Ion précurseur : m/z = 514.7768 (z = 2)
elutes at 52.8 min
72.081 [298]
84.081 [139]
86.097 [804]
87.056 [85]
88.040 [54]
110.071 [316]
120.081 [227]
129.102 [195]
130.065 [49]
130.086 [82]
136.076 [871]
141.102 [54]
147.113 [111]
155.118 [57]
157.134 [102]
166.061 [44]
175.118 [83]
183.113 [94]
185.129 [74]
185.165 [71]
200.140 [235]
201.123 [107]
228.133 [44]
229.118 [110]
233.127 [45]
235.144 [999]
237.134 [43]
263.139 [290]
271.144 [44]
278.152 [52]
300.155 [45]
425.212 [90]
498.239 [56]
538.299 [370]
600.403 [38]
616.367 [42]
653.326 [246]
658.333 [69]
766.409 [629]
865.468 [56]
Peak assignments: 175.118 = y1 +R, 425.212 = y3 +SY, 538.299 = y4 +L, 653.326 = y5 +D, 766.409 = y6 +L, 263.139 = b2 +YV, 235.144 = a2, 183.113 = LS-H2O internal, 201.123 = LS internal, 229.118 = LD internal, 72.081 = immonium V, 86.097 = immonium L/I, 88.040 = immonium D, 136.076 = immonium Y
Sequences that fit:
1. YVLDLSYR, 0.99
Modifications: none
Explained intensity: 68%
Precursor neutral mass: 1027.539 Da
Residues the ladder does not order: Y1-V2, S6-Y7

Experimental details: This sample is of Maribacter sp. MAR_2009_72 origin. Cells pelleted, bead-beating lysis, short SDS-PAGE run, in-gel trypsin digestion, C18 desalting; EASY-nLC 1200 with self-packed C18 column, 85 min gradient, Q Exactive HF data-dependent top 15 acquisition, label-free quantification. Conditions of this sample: strain: MAR_2009_72 (DSM 29384); material: cells; medium: HaHa_100V with 0.3 g/L casamino acids; treatment: galactose; dose: 2 g/L; time: harvest at OD600 0.25. The sample was digested using trypsin. Setup: Q Exactive HF, HCD.